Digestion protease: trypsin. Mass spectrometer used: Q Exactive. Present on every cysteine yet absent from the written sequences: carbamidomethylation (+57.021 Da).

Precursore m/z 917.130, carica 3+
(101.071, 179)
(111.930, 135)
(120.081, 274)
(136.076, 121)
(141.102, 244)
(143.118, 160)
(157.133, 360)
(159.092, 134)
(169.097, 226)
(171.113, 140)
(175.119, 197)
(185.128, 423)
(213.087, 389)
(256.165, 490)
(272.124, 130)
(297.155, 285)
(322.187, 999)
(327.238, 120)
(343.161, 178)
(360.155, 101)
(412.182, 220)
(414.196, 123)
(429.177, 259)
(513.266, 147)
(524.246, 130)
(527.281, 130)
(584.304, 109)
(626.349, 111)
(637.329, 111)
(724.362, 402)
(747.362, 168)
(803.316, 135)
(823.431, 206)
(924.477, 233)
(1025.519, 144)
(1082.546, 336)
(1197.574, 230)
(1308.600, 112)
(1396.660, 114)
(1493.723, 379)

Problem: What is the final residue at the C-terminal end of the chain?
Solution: Arginine (R).

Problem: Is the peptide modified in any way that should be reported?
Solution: The answer is no.

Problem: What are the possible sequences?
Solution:
  AIAVGDVAPDFSLPAQDGTTVSLSDFR (99%)

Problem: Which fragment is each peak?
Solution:
101.071,Q immonium
120.081,F immonium
141.102,AP-CO internal
143.118,AV-CO internal
157.133,a2
169.097,AP internal
171.113,AV internal
175.119,y1
185.128,b2
213.087,PD internal
256.165,b3
272.124,VGD internal
297.155,PAQ internal
322.187,y2
343.161,AVGD internal
360.155,PDF internal
412.182,PAQD internal
513.266,y9 2+
524.246,y4
527.281,b6
626.349,b7
637.329,y5
724.362,y6
747.362,y14 2+
823.431,y7
924.477,y8
1025.519,y9
1082.546,y10
1197.574,y11
1308.600,y12-NH3
1396.660,y13
1493.723,y14

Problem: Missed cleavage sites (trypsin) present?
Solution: No site was missed.

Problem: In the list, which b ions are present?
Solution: b2, b3, b6 and b7.

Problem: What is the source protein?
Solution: thioredoxin-dependent peroxiredoxin (Synpcc7942_1942, Q31LU7), residues 2 to 28.